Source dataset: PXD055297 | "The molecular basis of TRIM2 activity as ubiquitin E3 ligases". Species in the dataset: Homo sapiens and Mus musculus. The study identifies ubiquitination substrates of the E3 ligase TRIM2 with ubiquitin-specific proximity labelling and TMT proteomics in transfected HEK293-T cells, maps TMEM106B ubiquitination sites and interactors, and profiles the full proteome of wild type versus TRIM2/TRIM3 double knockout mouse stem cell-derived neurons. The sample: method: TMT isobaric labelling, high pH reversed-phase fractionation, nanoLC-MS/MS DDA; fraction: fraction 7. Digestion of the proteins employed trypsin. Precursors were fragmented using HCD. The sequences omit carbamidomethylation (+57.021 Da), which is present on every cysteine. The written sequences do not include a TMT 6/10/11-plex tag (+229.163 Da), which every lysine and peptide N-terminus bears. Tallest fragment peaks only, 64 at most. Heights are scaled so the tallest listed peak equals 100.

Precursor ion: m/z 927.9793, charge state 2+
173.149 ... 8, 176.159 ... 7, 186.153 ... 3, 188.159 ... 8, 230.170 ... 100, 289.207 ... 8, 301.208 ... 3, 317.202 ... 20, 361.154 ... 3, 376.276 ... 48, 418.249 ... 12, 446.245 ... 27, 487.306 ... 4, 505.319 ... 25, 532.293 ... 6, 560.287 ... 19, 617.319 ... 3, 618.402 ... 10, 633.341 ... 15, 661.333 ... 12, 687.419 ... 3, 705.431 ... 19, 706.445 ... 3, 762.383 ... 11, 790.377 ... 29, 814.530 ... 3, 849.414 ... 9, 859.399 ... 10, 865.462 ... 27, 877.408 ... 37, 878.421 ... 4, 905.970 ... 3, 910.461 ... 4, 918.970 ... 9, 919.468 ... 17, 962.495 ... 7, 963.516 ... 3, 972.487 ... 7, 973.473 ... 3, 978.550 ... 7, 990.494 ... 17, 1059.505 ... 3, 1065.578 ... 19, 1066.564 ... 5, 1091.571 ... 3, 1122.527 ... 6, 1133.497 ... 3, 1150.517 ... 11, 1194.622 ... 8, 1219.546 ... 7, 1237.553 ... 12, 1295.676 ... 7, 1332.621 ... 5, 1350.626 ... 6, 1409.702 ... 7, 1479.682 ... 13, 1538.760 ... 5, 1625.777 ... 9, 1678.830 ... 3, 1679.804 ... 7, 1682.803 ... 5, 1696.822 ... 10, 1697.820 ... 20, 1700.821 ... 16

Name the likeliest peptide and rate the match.
1. SENTESICSLEK (0.99)

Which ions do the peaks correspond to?
230.170: intact tag | 289.207: a1+ | 317.202: b1+ | 361.154: int SIC | 376.276: y1+ | 418.249: a2+ | 446.245: b2+ | 487.306: y2-H2O+ | 505.319: y2+ | 532.293: a3+ | 560.287: b3+ | 618.402: y3+ | 633.341: a4+ | 661.333: b4+ | 687.419: y4-H2O+ | 705.431: y4+ | 762.383: a5+ | 790.377: b5+ | 849.414: a6+ | 859.399: b6-H2O+ | 865.462: y5+ | 877.408: b6+ | 918.970: p-H2O++ | 919.468: p-NH3++ | 962.495: a7+ | 972.487: b7-H2O+ | 973.473: b7-NH3+ | 978.550: y6+ | 990.494: b7+ | 1065.578: y7+ | 1122.527: a8+ | 1133.497: b8-NH3+ | 1150.517: b8+ | 1194.622: y8+ | 1219.546: b9-H2O+ | 1237.553: b9+ | 1295.676: y9+ | 1332.621: b10-H2O+ | 1350.626: b10+ | 1409.702: y10+ | 1479.682: b11+ | 1538.760: y11+